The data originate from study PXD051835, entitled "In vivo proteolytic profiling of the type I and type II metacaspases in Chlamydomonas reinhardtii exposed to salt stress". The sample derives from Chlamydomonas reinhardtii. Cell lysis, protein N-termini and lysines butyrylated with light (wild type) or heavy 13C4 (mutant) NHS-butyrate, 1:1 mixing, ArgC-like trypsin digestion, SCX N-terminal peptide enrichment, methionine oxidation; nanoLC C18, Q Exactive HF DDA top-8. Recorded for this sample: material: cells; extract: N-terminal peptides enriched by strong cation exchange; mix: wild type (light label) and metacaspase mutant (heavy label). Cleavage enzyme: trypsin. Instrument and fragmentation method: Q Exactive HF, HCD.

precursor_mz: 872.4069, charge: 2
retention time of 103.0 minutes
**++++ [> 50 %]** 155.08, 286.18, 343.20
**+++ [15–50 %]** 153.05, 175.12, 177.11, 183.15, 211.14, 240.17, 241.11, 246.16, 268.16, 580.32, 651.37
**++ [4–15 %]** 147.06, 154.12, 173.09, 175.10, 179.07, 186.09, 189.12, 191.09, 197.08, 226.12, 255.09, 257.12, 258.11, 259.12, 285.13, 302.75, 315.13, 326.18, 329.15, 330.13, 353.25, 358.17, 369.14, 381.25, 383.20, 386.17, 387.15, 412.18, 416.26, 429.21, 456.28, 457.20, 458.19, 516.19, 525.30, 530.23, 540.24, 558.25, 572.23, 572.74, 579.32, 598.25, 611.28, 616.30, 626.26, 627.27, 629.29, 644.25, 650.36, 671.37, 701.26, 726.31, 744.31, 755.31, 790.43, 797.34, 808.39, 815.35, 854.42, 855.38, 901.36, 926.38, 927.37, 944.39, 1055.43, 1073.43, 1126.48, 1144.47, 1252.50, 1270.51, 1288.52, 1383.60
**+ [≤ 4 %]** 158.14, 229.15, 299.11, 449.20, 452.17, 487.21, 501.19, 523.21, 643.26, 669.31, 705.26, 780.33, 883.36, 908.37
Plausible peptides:
#1 ATAGQEADAEEAGSLGPLG: 0.99
Mods: none
Chemical formula: C71H114N20O31
Error: +1.9 ppm
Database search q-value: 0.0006
Species: Chlamydomonas reinhardtii
Residues the ladder does not order: A1-T2, A3-Q5, G13-S14, L18-G19
Fragment annotation:
189.12,y2
286.18,y3
343.20,y4
456.28,y5
671.37,y8
173.09,b2
429.21,b5
558.25,b6
629.29,b7
744.31,b8
815.35,b9
944.39,b10
1073.43,b11
1144.47,b12
1288.52,b14
268.16,y3-H2O
525.30,y6-H2O
155.08,b2-H2O
226.12,b3-H2O
412.18,b5-NH3
540.24,b6-H2O
611.28,b7-H2O
726.31,b8-H2O
797.34,b9-H2O
926.38,b10-H2O
927.37,b10-NH3
1055.43,b11-H2O
1270.51,b14-H2O
1383.60,b15-H2O
183.15,internal-PL-CO
186.09,internal-GQ
211.14,internal-PL
257.12,internal-AGQ
258.11,internal-QE
315.13,internal-GQE
330.13,internal-AEE
358.17,internal-TAGQ
381.25,internal-LGPL
386.17,internal-AGQE
387.15,internal-EADA